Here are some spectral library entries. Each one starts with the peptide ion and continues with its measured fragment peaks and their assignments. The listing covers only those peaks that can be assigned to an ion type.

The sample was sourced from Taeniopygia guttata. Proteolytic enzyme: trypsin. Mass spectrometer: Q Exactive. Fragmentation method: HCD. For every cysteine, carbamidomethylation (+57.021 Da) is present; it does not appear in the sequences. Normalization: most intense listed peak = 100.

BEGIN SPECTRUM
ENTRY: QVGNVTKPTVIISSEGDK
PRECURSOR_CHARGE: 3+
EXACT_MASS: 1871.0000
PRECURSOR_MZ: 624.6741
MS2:
Ion at 129.1023, int. 100.0 (y1-H2O)
Ion at 130.0858, int. 23.4 (y1-NH3)
Ion at 147.1129, int. 33.2 (y1)
Ion at 200.1391, int. 53.7 (a2)
Ion at 210.1238, int. 12.3 (b2-H2O)
Ion at 211.1067, int. 13.8 (b2-NH3)
Ion at 228.1335, int. 17.6 (b2)
Ion at 271.1405, int. 10.7 (VGN internal)
Ion at 280.1644, int. 8.7 (PTV-H2O internal)
Ion at 298.1760, int. 9.6 (PTV internal)
Ion at 314.2064, int. 15.1 (TVI internal)
Ion at 319.1627, int. 22.7 (y3)
Ion at 372.1858, int. 12.2 (GNVT internal)
Ion at 382.1709, int. 11.4 (b4-NH3)
Ion at 480.2540, int. 5.5 (b5-H2O)
Ion at 481.2386, int. 16.2 (b5-NH3)
Ion at 535.2332, int. 17.1 (y5)
Ion at 582.2842, int. 10.5 (b6-NH3)
Ion at 622.2677, int. 68.6 (y6)
Ion at 709.3910, int. 10.6 (b7-H2O)
Ion at 735.3494, int. 58.9 (y7)
Ion at 822.9346, int. 5.5 (y16^2)
Ion at 848.4360, int. 35.8 (y8)
Ion at 947.4954, int. 11.1 (y9)
Ion at 1031.5186, int. 35.5 (y10-NH3)
Ion at 1048.5405, int. 11.8 (y10)
Ion at 1145.6082, int. 55.5 (y11)
END SPECTRUM
Conf.: 0.99

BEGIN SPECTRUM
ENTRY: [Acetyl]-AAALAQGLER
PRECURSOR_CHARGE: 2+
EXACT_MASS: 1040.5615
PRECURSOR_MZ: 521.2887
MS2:
Ion at 84.0450, int. 6.1 (imm. E-H2O)
Ion at 86.0604, int. 1.8 (a1)
Ion at 86.0969, int. 100.0 (imm. L/I)
Ion at 101.0715, int. 5.8 (imm. Q)
Ion at 112.0872, int. 2.0 (imm. R-NH3)
Ion at 115.0863, int. 5.8 (AA-CO internal)
Ion at 143.0818, int. 2.4 (AA internal)
Ion at 143.1187, int. 2.1 (GL-CO internal)
Ion at 157.0967, int. 2.6 (a2)
Ion at 157.1332, int. 9.7 (AL-CO internal)
Ion at 158.0934, int. 1.9 (y1-NH3)
Ion at 171.1117, int. 2.5 (GL internal)
Ion at 175.1189, int. 20.5 (y1)
Ion at 185.0921, int. 91.5 (b2)
Ion at 185.1283, int. 6.1 (AL internal)
Ion at 228.1334, int. 16.8 (a3)
Ion at 256.1294, int. 77.6 (b3)
Ion at 287.1359, int. 1.6 (y2-NH3)
Ion at 304.1632, int. 2.3 (y2)
Ion at 369.2137, int. 15.7 (b4)
Ion at 370.2076, int. 2.7 (LAQG internal)
Ion at 474.2674, int. 21.8 (y4)
Ion at 585.2963, int. 6.0 (y5-NH3)
Ion at 602.3251, int. 20.4 (y5)
Ion at 673.3632, int. 55.8 (y6)
Ion at 786.4457, int. 29.5 (y7)
Ion at 857.4835, int. 7.1 (y8)
END SPECTRUM
Conf.: 0.99

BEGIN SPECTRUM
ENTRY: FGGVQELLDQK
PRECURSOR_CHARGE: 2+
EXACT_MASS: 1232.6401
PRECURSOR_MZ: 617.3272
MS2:
Ion at 86.0968, int. 47.6 (imm. L/I)
Ion at 101.0711, int. 12.5 (imm. Q)
Ion at 120.0809, int. 100.0 (imm. F)
Ion at 129.1022, int. 39.6 (y1-H2O)
Ion at 130.0863, int. 8.0 (y1-NH3)
Ion at 147.1127, int. 12.4 (y1)
Ion at 157.0964, int. 5.2 (GV internal)
Ion at 177.1021, int. 9.4 (a2)
Ion at 199.1796, int. 5.3 (LL-CO internal)
Ion at 200.1382, int. 2.7 (VQ-CO internal)
Ion at 205.0971, int. 23.6 (b2)
Ion at 214.1185, int. 2.4 (GGV internal)
Ion at 215.1388, int. 2.0 (EL-CO internal)
Ion at 227.1753, int. 4.7 (LL internal)
Ion at 228.1346, int. 2.6 (VQ internal)
Ion at 243.1315, int. 1.7 (EL internal)
Ion at 244.0925, int. 2.0 (DQ internal)
Ion at 257.1615, int. 8.6 (y2-H2O)
Ion at 258.1087, int. 6.6 (QE internal)
Ion at 258.1443, int. 16.8 (y2-NH3)
Ion at 262.1181, int. 43.1 (b3)
Ion at 275.1711, int. 22.9 (y2)
Ion at 333.1916, int. 23.6 (a4)
Ion at 361.1850, int. 5.1 (b4)
Ion at 371.1943, int. 2.3 (QEL internal)
Ion at 390.1968, int. 16.4 (y3)
Ion at 503.2832, int. 12.3 (y4)
Ion at 745.4092, int. 14.6 (y6)
Ion at 855.4532, int. 5.7 (y7-H2O)
Ion at 856.4414, int. 14.2 (y7-NH3)
Ion at 873.4661, int. 19.9 (y7)
Ion at 972.5276, int. 1.5 (y8)
Ion at 1029.5504, int. 7.5 (y9)
Ion at 1086.5719, int. 9.5 (y10)
END SPECTRUM
Conf.: 0.99

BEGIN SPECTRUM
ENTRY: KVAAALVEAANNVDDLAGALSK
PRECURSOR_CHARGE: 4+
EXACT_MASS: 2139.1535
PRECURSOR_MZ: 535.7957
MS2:
Ion at 147.1122, int. 20.8 (y1)
Ion at 186.0870, int. 11.4 (AN internal)
Ion at 200.1027, int. 10.8 (AGA internal)
Ion at 201.1234, int. 13.7 (y4-NH3^2)
Ion at 214.1179, int. 11.0 (NV internal)
Ion at 216.1334, int. 7.8 (y2-H2O)
Ion at 229.0929, int. 22.1 (NN internal)
Ion at 229.1181, int. 13.6 (VE internal)
Ion at 234.1444, int. 62.0 (y2)
Ion at 242.1489, int. 7.3 (VAA internal)
Ion at 299.2048, int. 6.9 (b3)
Ion at 313.1850, int. 8.4 (VAAA internal)
Ion at 327.2020, int. 12.8 (AAAL internal)
Ion at 347.2287, int. 38.7 (y3)
Ion at 413.2886, int. 6.8 (a5)
Ion at 441.2802, int. 48.7 (b5)
Ion at 475.2877, int. 79.1 (y5)
Ion at 526.3719, int. 13.5 (a6)
Ion at 546.3256, int. 96.1 (y6)
Ion at 554.3654, int. 100.0 (b6)
Ion at 625.4417, int. 8.7 (a7)
Ion at 653.4312, int. 39.0 (b7)
Ion at 659.4073, int. 12.1 (y7)
Ion at 774.4293, int. 29.2 (y8)
Ion at 782.4809, int. 41.9 (b8)
Ion at 853.5076, int. 13.7 (b9)
Ion at 889.4618, int. 89.3 (y9)
Ion at 924.5431, int. 7.1 (b10)
END SPECTRUM
Conf.: 0.99